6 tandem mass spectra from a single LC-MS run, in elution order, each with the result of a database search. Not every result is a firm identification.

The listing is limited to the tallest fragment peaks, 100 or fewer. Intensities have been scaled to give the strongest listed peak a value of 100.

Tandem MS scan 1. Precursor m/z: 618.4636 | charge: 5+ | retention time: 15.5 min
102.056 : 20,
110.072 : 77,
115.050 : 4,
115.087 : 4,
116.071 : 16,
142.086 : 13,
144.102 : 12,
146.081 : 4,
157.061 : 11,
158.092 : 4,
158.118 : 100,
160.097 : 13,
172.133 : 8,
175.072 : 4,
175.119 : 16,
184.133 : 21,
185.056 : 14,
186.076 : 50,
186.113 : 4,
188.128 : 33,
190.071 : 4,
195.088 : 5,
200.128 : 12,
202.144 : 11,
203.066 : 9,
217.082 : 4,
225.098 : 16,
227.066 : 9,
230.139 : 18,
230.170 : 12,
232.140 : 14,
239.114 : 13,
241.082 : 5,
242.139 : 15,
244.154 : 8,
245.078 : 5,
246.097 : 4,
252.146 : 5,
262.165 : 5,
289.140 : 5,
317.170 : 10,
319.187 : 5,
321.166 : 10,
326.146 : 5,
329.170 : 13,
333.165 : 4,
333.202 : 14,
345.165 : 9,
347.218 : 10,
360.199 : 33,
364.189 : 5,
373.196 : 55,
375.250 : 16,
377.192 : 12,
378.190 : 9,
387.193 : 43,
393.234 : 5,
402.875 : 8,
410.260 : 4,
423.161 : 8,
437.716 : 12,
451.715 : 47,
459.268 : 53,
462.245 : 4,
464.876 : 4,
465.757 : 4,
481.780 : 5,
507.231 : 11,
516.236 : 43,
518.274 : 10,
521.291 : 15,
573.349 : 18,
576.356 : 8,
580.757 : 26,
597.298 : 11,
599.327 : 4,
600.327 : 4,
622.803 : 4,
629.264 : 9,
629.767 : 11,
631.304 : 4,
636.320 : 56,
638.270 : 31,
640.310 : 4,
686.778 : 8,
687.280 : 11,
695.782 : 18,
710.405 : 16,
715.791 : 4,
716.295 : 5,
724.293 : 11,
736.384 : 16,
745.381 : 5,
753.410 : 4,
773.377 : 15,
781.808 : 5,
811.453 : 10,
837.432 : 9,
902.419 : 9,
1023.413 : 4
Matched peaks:
- 102.056: E immonium
- 110.072: H immonium
- 158.092: y1-NH3
- 175.119: y1
- 230.170: cleaved tag
- 232.140: y2
- 326.146: internal-SHT
- 378.190: b4-H2O++
- 387.193: b4++
- 393.234: b1
- 451.715: b5++
- 507.231: b6-H2O++
- 516.236: b6++
- 521.291: b2
- 580.757: b7++
- 597.298: y10++
- 599.327: y5-NH3
- 600.327: y5-NH3 iso1
- 629.264: b8-H2O++
- 629.767: b8-H2O++ iso1
- 636.320: b3
- 638.270: b8++
- 686.778: b9-H2O++
- 687.280: b9-H2O++ iso1
- 695.782: b9++
- 724.293: b10++
- 736.384: y6-NH3
- 745.381: a4
- 753.410: y6
- 773.377: b4
- 781.808: b11++
- 837.432: y7-NH3
- 902.419: b5
Shortlist:
1. [TMT6plex]-YQDHEEEDDGDSDEDSHTHRVQ[Deamidated]GR via the M+2 peak - strong, 90%
Elemental formula: C120[13C]4H181N38[15N]O54
Calculated monoisotopic mass: 3085.2721 Da
Organism: Mus musculus

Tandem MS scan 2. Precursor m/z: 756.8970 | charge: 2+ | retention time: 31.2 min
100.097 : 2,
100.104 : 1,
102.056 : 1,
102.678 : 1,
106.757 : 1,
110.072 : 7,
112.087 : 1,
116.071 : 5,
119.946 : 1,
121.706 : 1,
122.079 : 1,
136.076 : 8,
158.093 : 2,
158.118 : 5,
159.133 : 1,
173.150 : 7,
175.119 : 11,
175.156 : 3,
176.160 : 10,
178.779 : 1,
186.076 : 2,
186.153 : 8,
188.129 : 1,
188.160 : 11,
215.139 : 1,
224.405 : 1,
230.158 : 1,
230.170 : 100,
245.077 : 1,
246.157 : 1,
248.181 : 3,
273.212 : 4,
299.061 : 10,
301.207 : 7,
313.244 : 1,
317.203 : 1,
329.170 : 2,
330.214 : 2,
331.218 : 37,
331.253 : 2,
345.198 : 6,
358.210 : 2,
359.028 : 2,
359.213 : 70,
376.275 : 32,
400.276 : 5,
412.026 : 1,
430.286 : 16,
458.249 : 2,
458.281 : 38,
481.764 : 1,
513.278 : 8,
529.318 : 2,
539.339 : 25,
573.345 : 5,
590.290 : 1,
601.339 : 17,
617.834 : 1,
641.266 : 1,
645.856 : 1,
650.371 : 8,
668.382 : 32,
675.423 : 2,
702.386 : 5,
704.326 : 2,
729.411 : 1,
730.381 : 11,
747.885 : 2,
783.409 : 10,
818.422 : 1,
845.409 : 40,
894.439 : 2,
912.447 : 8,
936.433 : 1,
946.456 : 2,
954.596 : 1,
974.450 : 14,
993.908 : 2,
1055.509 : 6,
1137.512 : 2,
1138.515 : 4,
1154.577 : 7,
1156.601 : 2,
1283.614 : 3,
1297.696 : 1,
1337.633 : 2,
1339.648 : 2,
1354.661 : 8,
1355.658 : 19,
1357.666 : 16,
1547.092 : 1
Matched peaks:
- 102.056: E immonium
- 136.076: Y immonium
- 230.170: cleaved tag
- 245.077: internal-ED
- 331.218: a1
- 359.213: b1
- 376.275: y1
- 430.286: a2
- 458.281: b2
- 539.339: y2
- 573.345: a3
- 601.339: b3
- 650.371: y3-H2O
- 668.382: y3
- 702.386: a4
- 730.381: b4
- 747.885: parent-H2O++
- 783.409: y4
- 845.409: b5
- 894.439: y5-H2O
- 912.447: y5
- 946.456: a6
- 974.450: b6
- 1055.509: y6
- 1137.512: b7
- 1154.577: y7
Shortlist:
1. [TMT6plex]-EVE[Methyl]EDEYK[TMT6plex] - strong, 90%
Elemental formula: C61[13C]8H107N11[15N]2O24
Calculated monoisotopic mass: 1511.7761 Da
Precursor mass error: +2.2 ppm
Organism: Mus musculus

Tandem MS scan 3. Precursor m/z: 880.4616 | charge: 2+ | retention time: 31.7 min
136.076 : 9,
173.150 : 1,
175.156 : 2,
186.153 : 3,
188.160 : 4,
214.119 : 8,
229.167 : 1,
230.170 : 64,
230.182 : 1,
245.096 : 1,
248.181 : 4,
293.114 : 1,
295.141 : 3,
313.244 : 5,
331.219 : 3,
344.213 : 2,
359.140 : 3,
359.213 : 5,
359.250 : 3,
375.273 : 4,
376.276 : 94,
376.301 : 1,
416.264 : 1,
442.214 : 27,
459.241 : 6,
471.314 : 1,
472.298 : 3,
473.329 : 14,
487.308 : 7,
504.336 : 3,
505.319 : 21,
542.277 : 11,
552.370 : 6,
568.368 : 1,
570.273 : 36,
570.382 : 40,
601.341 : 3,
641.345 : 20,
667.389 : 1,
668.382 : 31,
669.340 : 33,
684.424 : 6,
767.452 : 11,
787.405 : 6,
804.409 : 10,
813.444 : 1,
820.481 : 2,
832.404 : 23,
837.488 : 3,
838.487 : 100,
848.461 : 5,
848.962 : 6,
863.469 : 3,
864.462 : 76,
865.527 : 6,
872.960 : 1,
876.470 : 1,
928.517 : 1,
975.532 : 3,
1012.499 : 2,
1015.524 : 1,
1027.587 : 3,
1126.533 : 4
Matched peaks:
- 136.076: Y immonium
- 230.170: cleaved tag
- 359.140: internal-PM[Oxidation]N
- 359.250: y1-NH3
- 376.276: y1
- 442.214: b2
- 473.329: y2
- 542.277: a3
- 552.370: y3-H2O
- 570.273: b3
- 570.382: y3
- 641.345: a4
- 669.340: b4
- 684.424: y4
- 804.409: a5
- 832.404: b5
- 848.461: parent-CH4SO++
- 848.962: parent-CH4SO++ iso1
- 928.517: y6
- 1012.499: b7-CH4SO
- 1126.533: b8-CH4SO
Shortlist:
1. [TMT6plex]-D[Dehydrated]DQVYPM[Oxidation]NPPK[TMT6plex] - weak, 45%
2. [TMT6plex]-DD[Dehydrated]QVYPM[Oxidation]NPPK[TMT6plex] - weak, 45%
The site of the modification is ambiguous.
Organism: Mus musculus

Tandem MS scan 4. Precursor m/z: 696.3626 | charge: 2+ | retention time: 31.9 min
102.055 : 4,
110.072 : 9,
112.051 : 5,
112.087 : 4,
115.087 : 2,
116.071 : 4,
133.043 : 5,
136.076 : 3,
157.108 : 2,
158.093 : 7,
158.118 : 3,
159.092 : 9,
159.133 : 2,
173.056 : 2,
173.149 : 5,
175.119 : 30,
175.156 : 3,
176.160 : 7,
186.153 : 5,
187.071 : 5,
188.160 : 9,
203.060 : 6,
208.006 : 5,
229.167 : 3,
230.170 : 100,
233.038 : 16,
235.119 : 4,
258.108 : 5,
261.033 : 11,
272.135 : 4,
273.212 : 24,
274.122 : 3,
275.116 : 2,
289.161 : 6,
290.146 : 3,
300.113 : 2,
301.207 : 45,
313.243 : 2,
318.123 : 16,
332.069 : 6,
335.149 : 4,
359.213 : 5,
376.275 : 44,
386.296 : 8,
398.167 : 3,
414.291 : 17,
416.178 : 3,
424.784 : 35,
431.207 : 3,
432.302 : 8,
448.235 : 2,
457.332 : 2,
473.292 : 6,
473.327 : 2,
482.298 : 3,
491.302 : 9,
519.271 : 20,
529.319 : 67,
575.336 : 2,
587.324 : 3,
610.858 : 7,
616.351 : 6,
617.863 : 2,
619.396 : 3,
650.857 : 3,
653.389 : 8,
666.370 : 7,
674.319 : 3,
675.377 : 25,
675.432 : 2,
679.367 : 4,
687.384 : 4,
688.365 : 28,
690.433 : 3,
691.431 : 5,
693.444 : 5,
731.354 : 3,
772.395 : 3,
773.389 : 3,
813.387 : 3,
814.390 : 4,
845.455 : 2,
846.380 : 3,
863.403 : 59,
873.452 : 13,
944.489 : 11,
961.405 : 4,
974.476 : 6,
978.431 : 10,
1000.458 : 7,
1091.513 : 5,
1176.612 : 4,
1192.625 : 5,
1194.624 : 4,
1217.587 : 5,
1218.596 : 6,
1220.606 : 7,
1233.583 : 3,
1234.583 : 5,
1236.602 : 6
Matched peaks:
- 102.055: E immonium
- 112.087: R-NH3 immonium
- 133.043: C(cam) immonium
- 157.108: y1-H2O
- 158.093: y1-NH3
- 175.119: y1
- 230.170: cleaved tag
- 258.108: internal-AGE
- 273.212: a1
- 301.207: b1
- 318.123: y2-NH3
- 335.149: y2
- 386.296: a2
- 414.291: b2
- 431.207: y3-NH3
- 448.235: y3
- 519.271: y4
- 529.319: b3
- 616.351: b4
- 687.384: b5
- 845.455: a7
- 846.380: y8-NH3
- 863.403: y8
- 873.452: b7
- 944.489: b8
- 961.405: y9-NH3
- 978.431: y9
- 1091.513: y10
Shortlist:
1. [TMT6plex]-ALN[Deamidated]SAGEAIC[Carbamidomethyl]R - very strong, 99%
Elemental formula: C54[13C]4H99N16[15N]O20S
Calculated monoisotopic mass: 1390.7078 Da
Precursor mass error: +2.1 ppm

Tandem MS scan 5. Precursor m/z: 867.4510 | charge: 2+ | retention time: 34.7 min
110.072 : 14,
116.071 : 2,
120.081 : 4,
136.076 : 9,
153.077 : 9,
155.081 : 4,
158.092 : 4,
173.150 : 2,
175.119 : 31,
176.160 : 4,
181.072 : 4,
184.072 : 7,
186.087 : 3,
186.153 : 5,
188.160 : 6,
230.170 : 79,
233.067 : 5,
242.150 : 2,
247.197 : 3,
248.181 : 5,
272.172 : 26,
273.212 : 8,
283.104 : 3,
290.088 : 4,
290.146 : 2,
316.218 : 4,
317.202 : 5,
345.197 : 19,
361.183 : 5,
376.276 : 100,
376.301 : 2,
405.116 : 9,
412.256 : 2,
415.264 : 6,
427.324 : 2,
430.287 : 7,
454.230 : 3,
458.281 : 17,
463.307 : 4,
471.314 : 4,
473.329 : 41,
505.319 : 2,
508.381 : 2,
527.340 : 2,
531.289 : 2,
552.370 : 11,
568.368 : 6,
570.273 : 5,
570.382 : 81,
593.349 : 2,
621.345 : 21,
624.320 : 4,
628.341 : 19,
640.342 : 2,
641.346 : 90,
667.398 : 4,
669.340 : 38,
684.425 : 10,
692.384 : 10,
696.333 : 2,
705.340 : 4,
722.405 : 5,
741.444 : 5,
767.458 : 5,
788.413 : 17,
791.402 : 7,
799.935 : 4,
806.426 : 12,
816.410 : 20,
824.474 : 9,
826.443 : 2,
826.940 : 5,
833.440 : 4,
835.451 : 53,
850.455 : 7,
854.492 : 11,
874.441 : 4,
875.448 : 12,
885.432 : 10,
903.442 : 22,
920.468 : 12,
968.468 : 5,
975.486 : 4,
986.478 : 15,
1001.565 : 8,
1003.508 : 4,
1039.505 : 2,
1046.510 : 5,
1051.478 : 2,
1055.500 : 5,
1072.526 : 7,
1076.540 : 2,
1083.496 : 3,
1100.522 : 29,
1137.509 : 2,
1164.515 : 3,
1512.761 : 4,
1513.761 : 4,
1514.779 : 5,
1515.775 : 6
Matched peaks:
- 120.081: F immonium
- 230.170: cleaved tag
- 317.202: a1
- 345.197: b1
- 376.276: y1
- 473.329: y2
- 552.370: y3-H2O
- 570.273: b3
- 570.382: y3
- 641.346: a4
- 667.398: y4-NH3
- 669.340: b4
- 684.425: y4
- 767.458: y5-CH4SO
- 788.413: a5
- 816.410: b5
- 835.451: parent-CH4SO++
- 854.492: y6-CH4SO
- 875.448: a6
- 885.432: b6-H2O
- 903.442: b6
- 986.478: b7-CH4SO
- 1001.565: y7-CH4SO
- 1100.522: b8-CH4SO
- 1164.515: b8
Shortlist:
1. [TMT6plex]-DD[Dehydrated]QVFSM[Oxidation]NPPK[TMT6plex] - strong, 85%
Elemental formula: C71[13C]8H122N16[15N]2O23S
Calculated monoisotopic mass: 1732.8860 Da
Precursor mass error: +0.8 ppm
Organism: Mus musculus

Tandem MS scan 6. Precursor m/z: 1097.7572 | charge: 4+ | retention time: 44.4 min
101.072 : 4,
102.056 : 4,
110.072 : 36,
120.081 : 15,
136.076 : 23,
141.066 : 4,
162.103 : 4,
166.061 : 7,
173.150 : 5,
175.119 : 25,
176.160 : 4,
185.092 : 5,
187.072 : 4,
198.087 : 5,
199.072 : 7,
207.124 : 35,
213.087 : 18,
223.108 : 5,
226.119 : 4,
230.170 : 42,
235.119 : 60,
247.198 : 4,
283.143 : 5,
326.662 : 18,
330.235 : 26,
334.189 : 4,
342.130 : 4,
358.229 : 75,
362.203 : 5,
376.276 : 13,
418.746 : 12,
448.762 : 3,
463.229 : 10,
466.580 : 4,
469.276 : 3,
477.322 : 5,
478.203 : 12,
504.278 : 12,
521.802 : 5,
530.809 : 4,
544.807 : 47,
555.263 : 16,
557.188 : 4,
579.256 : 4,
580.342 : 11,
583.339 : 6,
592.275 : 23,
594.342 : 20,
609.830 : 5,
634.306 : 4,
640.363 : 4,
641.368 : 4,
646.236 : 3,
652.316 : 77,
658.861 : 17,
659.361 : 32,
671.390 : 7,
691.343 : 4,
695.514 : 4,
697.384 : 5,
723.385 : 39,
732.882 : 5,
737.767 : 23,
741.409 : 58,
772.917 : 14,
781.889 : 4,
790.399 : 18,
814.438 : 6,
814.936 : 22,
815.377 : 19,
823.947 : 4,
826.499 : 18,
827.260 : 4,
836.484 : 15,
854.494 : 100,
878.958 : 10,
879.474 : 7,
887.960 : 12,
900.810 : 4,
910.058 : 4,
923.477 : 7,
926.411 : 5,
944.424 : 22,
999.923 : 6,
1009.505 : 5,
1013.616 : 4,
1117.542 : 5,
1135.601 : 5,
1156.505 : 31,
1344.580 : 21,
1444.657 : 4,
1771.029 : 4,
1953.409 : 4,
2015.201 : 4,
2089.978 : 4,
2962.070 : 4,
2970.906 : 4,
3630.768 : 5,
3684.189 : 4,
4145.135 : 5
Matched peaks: no assignments
Shortlist: none found

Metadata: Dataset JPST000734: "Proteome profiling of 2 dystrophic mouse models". Sample source (organism): Mus musculus. Proteome profiling of tibialis anterior muscle from wild-type C57BL/6 mice and two dystrophin-deficient Duchenne muscular dystrophy models (mdx and mdx52) at three ages, with three mice per group. Each age was analysed as one TMT10 set containing all three genotypes, then fractionated by peptide isoelectric focusing. Sample details: strain: C57BL/6 background; material: tibialis anterior muscle; health: mixed: healthy and Duchenne muscular dystrophy models; time: 80 weeks of age; multiplexed genotypes: wild type, mdx, mdx52 (3 mice each); fraction: IEF fraction 21. Peptides were produced with trypsin as the protease. Setup: Q Exactive, HCD.